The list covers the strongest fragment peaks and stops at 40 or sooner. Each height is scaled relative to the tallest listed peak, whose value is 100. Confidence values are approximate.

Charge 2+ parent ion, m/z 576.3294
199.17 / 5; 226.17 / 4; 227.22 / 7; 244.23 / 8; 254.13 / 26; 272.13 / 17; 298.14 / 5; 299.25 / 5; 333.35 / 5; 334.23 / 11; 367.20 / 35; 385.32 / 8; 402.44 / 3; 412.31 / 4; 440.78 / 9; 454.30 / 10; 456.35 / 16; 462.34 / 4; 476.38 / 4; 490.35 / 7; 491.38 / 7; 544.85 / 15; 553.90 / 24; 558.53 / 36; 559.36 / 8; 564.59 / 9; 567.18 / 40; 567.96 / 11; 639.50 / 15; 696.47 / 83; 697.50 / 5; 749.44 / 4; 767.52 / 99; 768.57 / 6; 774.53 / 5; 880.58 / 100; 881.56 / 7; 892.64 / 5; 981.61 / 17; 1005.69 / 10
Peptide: [Carbamidomethyl]-ITIAGGQGHLK 0.75
Annotated peaks: y_4+ (454.30) | y_6+ (639.50) | y_7+ (696.47) | y_8+ (767.52) | y_9+ (880.58) | y_9++ (440.78) | y_10+ (981.61) | y_10++ (491.38) | b_2+ (272.13) | b_3+ (385.32) | b_4+ (456.35) | b_9+ (892.64) | b_10+ (1005.69) | y_8-H2O+ (749.44) | b_2-H2O+ (254.13) | b_3-H2O+ (367.20) | a_2+ (244.23) | precursor-H2O++ (567.18) | y_7+ M+1 (697.50) | y_8+ M+1 (768.57) | y_9+ M+1 (881.56)

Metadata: The sample was sourced from Staphylococcus aureus subsp. aureus str. Newman. Sample details: strain: Newman; material: cells; medium: chemically defined medium without methionine; treatment: methionine addition after methionine deprivation; dose: 10 mM methionine. The peptides come from proteins digested with trypsin. Expect fragment mass errors of up to 0.5 m/z.